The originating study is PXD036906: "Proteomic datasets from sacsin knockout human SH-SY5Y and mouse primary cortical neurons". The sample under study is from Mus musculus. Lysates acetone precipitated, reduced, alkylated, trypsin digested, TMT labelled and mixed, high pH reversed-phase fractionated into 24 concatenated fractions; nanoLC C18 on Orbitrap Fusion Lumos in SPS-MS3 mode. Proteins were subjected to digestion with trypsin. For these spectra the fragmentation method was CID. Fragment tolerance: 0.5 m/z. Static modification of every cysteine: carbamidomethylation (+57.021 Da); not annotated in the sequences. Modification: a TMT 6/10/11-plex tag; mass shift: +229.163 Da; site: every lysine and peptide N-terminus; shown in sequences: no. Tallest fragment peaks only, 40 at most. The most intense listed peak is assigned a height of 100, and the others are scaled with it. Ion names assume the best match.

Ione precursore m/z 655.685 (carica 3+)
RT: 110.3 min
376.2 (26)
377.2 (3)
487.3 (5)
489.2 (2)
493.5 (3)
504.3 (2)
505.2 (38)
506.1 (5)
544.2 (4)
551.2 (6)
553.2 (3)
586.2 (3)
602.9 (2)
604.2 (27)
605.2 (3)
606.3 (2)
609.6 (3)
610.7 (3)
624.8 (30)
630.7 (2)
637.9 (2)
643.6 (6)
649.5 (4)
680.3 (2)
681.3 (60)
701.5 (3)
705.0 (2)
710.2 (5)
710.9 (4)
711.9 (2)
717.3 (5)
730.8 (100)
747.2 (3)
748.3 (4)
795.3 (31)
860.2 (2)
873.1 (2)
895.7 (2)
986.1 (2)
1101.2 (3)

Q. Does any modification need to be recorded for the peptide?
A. No, none.

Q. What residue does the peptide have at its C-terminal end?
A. K, lysine.

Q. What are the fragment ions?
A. y1 376.2; y2 505.2; y3 604.2; y4 717.3; b6 873.1; b7(2+) 493.5; b8(2+) 551.2; b9(2+) 624.8; b10(2+) 681.3; b11(2+) 730.8; b12(2+) 795.3; y3-18 586.2; y1+i 377.2; y2+i 506.1; y3+i 605.2

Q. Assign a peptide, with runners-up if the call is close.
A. ECADPALDFLVEK, probability 0.99

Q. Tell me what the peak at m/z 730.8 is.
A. The peak at m/z 730.8 is b11(2+): the first 11 residues (ECADPALDFLV), charge 2+.